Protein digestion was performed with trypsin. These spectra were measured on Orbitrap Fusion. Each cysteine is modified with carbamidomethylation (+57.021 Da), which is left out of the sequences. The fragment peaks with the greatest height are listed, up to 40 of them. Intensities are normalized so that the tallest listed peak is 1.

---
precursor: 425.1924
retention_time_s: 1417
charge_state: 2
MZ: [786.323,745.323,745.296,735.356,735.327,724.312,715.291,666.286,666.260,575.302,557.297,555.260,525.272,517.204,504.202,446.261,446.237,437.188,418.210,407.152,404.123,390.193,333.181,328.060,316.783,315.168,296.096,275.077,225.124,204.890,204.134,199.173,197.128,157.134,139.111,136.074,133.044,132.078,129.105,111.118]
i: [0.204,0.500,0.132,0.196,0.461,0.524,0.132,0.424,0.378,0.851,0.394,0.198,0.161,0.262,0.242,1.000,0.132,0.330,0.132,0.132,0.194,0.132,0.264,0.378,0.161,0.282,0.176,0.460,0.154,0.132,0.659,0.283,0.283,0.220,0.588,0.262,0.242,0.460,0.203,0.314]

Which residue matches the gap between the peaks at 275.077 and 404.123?
Gap of 129.046 observed, consistent with residue mass 129.043 for glutamate (E).

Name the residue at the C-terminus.
Lysine, symbol K.

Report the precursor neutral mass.
With 1.00728 as the proton mass, (m/z − 1.00728) × 2 = 848.370 Da.

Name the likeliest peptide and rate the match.
NCEIEGK (90%)

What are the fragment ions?
C(cam) immonium (133.04); y2 (204.13); b2 (275.08); y3-H2O (315.17); y3 (333.18); b3 (404.12); y4 (446.26); b4 (517.20); y5-H2O (557.30); y5 (575.30); y6 (735.33)

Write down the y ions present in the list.
y2, y3, y4, y5 and y6.

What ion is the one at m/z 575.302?
m/z 575.302 is labelled y5, which refers to the last 5 residues (EIEGK), charge 1+.

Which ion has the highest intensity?
That peak, m/z 446.261, is y4: the last 4 residues (IEGK), charge 1+.

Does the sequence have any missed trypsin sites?
Zero.